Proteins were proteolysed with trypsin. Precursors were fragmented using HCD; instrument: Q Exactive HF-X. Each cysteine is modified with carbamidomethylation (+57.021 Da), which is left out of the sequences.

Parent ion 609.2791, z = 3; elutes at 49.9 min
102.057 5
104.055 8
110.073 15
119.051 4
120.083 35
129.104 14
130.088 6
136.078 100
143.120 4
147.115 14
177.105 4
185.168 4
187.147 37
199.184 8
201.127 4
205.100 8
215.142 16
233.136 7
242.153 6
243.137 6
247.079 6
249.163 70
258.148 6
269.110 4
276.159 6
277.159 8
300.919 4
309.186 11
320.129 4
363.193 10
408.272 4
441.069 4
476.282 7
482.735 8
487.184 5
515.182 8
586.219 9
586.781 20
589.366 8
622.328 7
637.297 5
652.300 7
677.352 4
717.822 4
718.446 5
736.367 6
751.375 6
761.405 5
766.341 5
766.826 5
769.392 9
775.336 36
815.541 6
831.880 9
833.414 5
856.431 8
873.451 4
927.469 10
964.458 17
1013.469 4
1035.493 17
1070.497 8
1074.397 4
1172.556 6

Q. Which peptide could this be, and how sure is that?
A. YIDMMHAMNNELSEK
Probability: 0.99
Other candidates: none

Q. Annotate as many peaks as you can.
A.
136.078	Y immonium
249.163	a2
775.336	y13^2
586.781	y10^2
1035.493	y9
964.458	y8
215.142	EL-CO internal
110.073	H immonium
129.104	y1-H2O
147.115	y1
363.193	y3
831.880	y14^2
482.735	y8^2
277.159	b2
515.182	DMMH internal
104.055	M immonium
652.300	y11^2
476.282	y4
247.079	DM internal
276.159	y2
130.088	y1-NH3
1172.556	y10
243.137	EL internal
258.148	y2-H2O
833.414	y7
102.057	E immonium
766.826	b13-H2O^2
717.822	y12^2
269.110	MH internal
201.127	LS internal